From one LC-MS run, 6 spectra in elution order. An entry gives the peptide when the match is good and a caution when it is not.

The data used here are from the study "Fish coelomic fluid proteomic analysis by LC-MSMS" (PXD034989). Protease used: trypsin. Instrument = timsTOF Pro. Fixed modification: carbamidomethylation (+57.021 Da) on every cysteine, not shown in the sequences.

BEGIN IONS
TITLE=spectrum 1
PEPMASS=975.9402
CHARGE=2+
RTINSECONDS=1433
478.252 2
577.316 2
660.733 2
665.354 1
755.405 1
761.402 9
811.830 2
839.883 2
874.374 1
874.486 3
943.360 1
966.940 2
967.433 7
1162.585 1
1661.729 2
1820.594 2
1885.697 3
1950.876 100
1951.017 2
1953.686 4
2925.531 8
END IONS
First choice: CIQEEECGALPSVHHGK
Estimated confidence: 90%
Also possible: none found
Modified residues: only the fixed ones
Precursor mass error: -3.3 ppm
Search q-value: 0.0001
Observed mass: 1949.866 Da
Peak identities: 478.252 y4; 577.316 y5; 761.402 y7; 874.374 b15^2+; 874.486 y8; 966.940 precursor-18^2+; 967.433 precursor-17^2+; 1162.585 y11; 1950.876 precursor

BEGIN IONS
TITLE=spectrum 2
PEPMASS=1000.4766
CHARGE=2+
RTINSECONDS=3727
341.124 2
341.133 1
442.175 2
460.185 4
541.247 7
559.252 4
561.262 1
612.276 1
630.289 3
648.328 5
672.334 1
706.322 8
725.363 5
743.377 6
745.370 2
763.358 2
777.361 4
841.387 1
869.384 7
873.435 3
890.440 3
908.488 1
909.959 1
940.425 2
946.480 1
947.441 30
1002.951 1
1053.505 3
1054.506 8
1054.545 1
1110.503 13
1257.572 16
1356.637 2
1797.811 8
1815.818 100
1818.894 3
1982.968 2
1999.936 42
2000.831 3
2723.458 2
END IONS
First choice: AIPTCTVFYPSDGVSTER
Estimated confidence: 90%
Also possible: none found
Modified residues: only the fixed ones
Precursor mass error: +1.5 ppm
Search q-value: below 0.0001
Observed mass: 1998.939 Da
Peak identities: 460.185 internal-PTCT; 559.252 internal-PTCTV; 648.328 y6; 706.322 internal-PTCTVF; 725.363 b7-18; 743.377 b7; 763.358 y7; 890.440 b8; 947.441 y9; 1053.505 b9; 1110.503 y10; 1257.572 y11; 1356.637 y12; 1797.811 y16-18; 1815.818 y16; 1999.936 precursor

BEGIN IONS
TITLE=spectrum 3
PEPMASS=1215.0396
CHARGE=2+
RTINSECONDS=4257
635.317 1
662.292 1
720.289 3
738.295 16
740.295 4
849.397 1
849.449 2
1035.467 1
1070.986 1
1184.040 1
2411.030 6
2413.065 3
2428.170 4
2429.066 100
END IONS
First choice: M(ox)GTAMMVPTEDGDLDLTCTNLK
Estimated confidence: 30%
Also possible: MGTAMM(ox)VPTEDGDLDLTCTNLK, probability 20%; MGTAM(ox)MVPTEDGDLDLTCTNLK, probability 10%; something else, probability 40%
The doubt is over which residue is modified.
Observed mass: 2428.065 Da
Peak identities, assuming the first: 635.317 y5; 720.289 b7-18; 738.295 b7; 849.449 y7; 2429.066 precursor

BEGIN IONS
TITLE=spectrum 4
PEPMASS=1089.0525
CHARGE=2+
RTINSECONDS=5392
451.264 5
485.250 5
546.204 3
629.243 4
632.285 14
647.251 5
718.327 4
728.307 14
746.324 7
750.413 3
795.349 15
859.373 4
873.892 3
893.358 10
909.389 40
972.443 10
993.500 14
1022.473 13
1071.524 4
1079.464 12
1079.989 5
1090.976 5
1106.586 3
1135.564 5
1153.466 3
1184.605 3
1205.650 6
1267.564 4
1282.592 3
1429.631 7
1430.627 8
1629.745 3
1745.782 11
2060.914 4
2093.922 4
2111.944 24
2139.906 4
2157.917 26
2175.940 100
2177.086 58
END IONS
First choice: VADDTLDEIVINEDAIYLR
Estimated confidence: 90%
Also possible: none found
Modified residues: none
Precursor mass error: +0.2 ppm
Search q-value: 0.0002
Observed mass: 2176.090 Da
Peak identities: 451.264 y3; 750.413 y6; 859.373 b8; 972.443 b9; 993.500 y8; 1071.524 b10; 1106.586 y9; 1184.605 b11; 1205.650 y10; 2177.086 precursor

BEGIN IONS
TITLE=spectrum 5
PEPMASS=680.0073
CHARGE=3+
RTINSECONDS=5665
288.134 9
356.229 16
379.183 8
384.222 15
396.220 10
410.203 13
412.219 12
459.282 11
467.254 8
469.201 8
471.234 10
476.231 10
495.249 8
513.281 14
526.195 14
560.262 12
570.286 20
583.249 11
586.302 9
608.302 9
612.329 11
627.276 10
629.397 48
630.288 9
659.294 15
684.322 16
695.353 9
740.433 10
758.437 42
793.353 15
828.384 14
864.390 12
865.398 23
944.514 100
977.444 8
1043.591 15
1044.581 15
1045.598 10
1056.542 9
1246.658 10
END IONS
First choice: YMSSGPVAAMVWEGLNVVK
Estimated confidence: 90%
Also possible: none found
Modified residues: none
Precursor mass error: -3.1 ppm
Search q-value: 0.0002
Observed mass: 2037.000 Da
Peak identities: 384.222 internal-GLNV; 526.195 b5; 629.397 y6; 740.433 y7-18; 758.437 y7; 793.353 b8; 864.390 b9; 944.514 y8; 1043.591 y9

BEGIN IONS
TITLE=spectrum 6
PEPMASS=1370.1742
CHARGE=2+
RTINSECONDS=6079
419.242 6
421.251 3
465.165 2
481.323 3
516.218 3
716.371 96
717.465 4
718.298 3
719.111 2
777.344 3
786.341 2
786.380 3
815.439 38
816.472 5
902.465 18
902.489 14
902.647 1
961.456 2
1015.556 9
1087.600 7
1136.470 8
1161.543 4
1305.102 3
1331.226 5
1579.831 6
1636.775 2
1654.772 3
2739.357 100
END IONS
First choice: STQDTIMALEALSEYALSVPEAPFR
Estimated confidence: 90%
Also possible: none found
Modified residues: none
Precursor mass error: -4.9 ppm
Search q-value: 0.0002
Observed mass: 2738.334 Da
Peak identities: 419.242 y3; 716.371 y6; 777.344 b7; 815.439 y7; 902.465 y8; 961.456 b9; 1015.556 y9; 1161.543 b11; 2739.357 precursor